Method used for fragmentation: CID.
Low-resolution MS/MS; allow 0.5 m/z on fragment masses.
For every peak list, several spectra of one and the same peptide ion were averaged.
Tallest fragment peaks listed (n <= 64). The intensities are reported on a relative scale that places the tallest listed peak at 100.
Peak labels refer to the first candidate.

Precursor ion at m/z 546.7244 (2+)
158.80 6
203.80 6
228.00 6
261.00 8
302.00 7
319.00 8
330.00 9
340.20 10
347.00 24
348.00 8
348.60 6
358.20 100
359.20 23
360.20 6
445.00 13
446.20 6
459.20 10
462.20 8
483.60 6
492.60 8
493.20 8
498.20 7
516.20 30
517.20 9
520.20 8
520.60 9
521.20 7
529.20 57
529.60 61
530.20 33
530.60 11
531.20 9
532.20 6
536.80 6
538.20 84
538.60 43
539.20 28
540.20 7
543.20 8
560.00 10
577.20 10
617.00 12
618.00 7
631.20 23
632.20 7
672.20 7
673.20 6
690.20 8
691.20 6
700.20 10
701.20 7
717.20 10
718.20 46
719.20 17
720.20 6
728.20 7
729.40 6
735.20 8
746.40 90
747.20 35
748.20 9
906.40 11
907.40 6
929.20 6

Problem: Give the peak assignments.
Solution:
- 261.00: y3
- 319.00: a2
- 340.20: y4-H2O
- 347.00: b2
- 358.20: y4
- 359.20: y4 13C
- 459.20: y5
- 462.20: b3
- 498.20: y6-H2O
- 516.20: y6
- 517.20: y6 13C
- 538.60: precursor-NH3^2+
- 577.20: b4
- 631.20: y7
- 632.20: y7 13C
- 717.20: b6-H2O
- 728.20: y8-H2O
- 735.20: b6
- 746.40: y8
- 906.40: y9
- 907.40: y9 13C

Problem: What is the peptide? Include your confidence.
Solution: WC[+57.0215]DDGTPGGK
Est. probability: 99%
Other candidates: none

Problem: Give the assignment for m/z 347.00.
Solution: That peak, m/z 347.00, is b2: the first 2 residues (WC), charge 1+.

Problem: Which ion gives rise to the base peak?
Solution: The peak at m/z 358.20 is the ion y4, which here means the last 4 residues (PGGK), charge 1+.

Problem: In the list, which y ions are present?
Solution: y3, y4, y5, y6, y7, y8 and y9.

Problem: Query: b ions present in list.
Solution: b2, b3, b4 and b6.